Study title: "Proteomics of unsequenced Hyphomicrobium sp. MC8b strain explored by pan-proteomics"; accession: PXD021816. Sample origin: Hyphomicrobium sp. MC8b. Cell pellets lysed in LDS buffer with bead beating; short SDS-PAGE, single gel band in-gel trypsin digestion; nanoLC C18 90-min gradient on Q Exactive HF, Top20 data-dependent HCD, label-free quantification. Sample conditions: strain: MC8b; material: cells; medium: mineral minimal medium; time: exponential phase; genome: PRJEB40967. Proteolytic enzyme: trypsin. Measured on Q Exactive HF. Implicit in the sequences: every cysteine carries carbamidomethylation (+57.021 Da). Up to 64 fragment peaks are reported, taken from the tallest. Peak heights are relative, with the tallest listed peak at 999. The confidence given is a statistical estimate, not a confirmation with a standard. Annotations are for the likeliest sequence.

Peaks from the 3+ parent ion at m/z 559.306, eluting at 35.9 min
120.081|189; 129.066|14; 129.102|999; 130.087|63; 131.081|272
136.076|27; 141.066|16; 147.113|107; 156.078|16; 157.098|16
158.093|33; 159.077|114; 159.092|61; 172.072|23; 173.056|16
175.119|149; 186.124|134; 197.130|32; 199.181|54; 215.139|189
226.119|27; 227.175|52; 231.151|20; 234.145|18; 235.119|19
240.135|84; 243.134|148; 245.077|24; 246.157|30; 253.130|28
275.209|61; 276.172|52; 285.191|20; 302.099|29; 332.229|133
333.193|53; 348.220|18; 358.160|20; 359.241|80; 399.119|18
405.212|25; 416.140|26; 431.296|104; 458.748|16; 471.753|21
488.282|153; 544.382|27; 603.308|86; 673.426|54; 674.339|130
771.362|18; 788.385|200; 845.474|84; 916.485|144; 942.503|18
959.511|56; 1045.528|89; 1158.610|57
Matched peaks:
m/z 175.119: y1
m/z 246.157: y2
m/z 359.241: y3
m/z 488.282: y4
m/z 603.308: y5
m/z 674.339: y6
m/z 788.385: y7
m/z 916.485: y8
m/z 458.748: y8^2+
m/z 1045.528: y9
m/z 1158.610: y10
m/z 276.172: b2
m/z 405.212: b3
m/z 158.093: y1-17
m/z 771.362: y7-17
m/z 358.160: int(DEI)
m/z 120.081: immonium F
Sequence: FKELLEKNADEIAR
Reliability: almost certain, 99%
Alternative assignments: none
Modified residues: none; Elemental formula: C74H122N20O24; Backbone bonds with an ion: 12 of 13; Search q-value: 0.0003; Source protein: methylmalonate-semialdehyde dehydrogenase (CoA acylating) (SAMN04488557_1916, A0A1I7NF76); Order taken from the database: F1-K2